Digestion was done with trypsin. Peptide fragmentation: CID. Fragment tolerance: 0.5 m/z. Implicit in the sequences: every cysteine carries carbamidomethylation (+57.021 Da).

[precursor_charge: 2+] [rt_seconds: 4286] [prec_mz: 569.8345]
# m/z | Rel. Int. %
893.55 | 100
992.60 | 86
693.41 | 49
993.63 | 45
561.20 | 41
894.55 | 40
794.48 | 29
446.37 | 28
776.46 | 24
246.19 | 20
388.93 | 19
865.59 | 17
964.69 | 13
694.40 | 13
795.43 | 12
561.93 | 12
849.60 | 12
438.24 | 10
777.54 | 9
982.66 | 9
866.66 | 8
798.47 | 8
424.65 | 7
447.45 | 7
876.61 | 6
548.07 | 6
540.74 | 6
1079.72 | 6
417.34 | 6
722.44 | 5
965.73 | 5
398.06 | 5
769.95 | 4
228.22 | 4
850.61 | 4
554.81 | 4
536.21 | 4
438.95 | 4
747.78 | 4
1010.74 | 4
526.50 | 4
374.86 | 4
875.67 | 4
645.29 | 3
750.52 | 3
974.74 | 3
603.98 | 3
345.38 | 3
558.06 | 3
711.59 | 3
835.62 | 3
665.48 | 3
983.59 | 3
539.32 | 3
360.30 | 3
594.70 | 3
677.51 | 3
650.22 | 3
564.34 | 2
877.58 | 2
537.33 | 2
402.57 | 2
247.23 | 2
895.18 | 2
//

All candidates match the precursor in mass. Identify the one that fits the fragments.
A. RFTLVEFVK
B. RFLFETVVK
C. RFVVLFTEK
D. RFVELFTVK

B fits best. b and y ions that find a matching peak: 6 for A, 13 for B, 3 for C and 8 for D.

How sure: 0.99
Fragment matches: y(2) +VK 246.19 | y(3) +V 345.38 | y(4) +T 446.37 | y(6) +FE 722.44 | y(7) +L 835.62 | y(8) +F 982.66 | b(3) +RFL 417.34 | b(4) +F 564.34 | b(5) +E 693.41 | b(6) +T 794.48 | b(7) +V 893.55 | b(8) +V 992.60 | y(2)-H2O 228.22 | b(6)-H2O 776.46 | b(6)-H2O^2 388.93 | b(7)-NH3 876.61 | a(5) 665.48 | a(7) 865.59 | y(8)-H2O or a(8) 964.69 | precursor-H2O^2 561.20 | y(4) M+1 447.45 | b(5) M+1 694.40 | b(6)-H2O M+1 777.54 | b(6) M+1 795.43 | b(7)-NH3 M+1 877.58 | b(7) M+1 894.55 | y(8) M+1 983.59 | b(8) M+1 993.63